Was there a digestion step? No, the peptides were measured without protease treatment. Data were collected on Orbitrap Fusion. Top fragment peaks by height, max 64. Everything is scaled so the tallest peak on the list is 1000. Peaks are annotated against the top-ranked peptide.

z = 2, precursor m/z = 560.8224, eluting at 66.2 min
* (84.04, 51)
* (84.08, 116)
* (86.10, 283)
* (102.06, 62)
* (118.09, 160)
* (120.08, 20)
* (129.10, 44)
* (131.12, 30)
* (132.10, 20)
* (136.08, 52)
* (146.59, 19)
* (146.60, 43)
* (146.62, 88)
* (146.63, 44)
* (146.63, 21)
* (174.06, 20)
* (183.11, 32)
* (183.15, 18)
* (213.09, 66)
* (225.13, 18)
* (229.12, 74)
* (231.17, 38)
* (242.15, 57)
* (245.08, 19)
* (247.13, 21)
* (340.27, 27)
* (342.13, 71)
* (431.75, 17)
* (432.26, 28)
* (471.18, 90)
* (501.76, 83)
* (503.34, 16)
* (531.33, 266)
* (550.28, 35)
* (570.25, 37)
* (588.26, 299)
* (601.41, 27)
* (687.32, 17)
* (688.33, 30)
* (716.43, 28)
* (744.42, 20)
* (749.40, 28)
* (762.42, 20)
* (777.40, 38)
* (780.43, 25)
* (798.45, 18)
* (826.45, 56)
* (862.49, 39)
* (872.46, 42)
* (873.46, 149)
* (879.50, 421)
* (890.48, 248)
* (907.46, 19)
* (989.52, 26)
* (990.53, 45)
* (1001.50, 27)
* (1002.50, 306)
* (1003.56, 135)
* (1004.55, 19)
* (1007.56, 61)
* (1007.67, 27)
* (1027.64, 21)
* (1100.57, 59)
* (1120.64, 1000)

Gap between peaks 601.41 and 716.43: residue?
The interval measures 115.02 and matches aspartate (D), residue mass 115.03.

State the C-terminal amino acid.
Valine, symbol V.

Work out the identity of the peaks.
precursor 1120.64 | y7 879.50 | immonium L/I 86.10 | b7 890.48 | y1 118.09 | b8 1003.56 | y8 1007.56 | b2 242.15 | immonium Y 136.08 | immonium Q-NH3 84.04 | y8-NH3 990.53 | a7 862.49 | b6 777.40 | y2 231.17 | a6 749.40 | y6 716.43 | y5 601.41 | b2-NH3 225.13

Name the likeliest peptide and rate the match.
1. IQYDRTLLV (very high)